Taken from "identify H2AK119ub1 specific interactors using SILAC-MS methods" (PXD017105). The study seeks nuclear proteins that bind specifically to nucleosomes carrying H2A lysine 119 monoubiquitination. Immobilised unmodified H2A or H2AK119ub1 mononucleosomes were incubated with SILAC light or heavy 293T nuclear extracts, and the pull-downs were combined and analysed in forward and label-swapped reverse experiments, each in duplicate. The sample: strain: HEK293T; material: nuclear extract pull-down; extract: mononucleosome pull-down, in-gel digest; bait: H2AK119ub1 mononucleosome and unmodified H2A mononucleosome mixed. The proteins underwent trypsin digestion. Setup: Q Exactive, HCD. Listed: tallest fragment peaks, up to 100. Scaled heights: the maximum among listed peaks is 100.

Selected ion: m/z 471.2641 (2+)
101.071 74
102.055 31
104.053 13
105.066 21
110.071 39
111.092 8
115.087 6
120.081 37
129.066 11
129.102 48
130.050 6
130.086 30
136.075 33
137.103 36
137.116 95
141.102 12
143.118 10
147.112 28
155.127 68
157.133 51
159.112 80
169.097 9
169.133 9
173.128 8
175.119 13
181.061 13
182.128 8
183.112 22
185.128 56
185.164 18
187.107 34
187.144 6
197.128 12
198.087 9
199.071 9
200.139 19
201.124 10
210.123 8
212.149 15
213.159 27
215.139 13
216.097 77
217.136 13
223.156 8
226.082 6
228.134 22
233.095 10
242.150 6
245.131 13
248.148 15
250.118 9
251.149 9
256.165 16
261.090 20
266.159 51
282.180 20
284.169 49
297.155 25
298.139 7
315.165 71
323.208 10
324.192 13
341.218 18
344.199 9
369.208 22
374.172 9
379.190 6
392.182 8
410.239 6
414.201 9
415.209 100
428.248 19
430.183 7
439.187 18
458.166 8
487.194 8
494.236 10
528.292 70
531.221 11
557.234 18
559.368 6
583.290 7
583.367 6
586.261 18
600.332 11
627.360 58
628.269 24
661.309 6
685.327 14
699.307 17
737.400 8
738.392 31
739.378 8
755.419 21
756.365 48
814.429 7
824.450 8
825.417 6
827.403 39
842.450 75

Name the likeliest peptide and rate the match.
VSQVIMEK(+8.01) - 99%

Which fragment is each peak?
Q immonium 101.071; E immonium 102.055; M immonium 104.053; y1-H2O 137.116; y1 155.127; a2 159.112; b2-H2O 169.097; b2 187.107; y2-H2O 266.159; y2 284.169; b3-H2O 297.155; b3-NH3 298.139; b3 315.165; int QVI 341.218; int VIM 344.199; y6-H2O++ 369.208; int IME 374.172; y3 415.209; int SQVI 428.248; y4 528.292; y5 627.360; y6-NH3 738.392; y6 755.419; y7-NH3 825.417; y7 842.450

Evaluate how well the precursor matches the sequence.
The calculated value is m/z 471.2644, and the resulting error is -0.7 ppm.

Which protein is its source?
PC4 and SFRS1-interacting protein (PSIP1, O75475), residues 408 to 415.

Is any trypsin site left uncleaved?
There are none.

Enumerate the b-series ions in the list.
b2 and b3.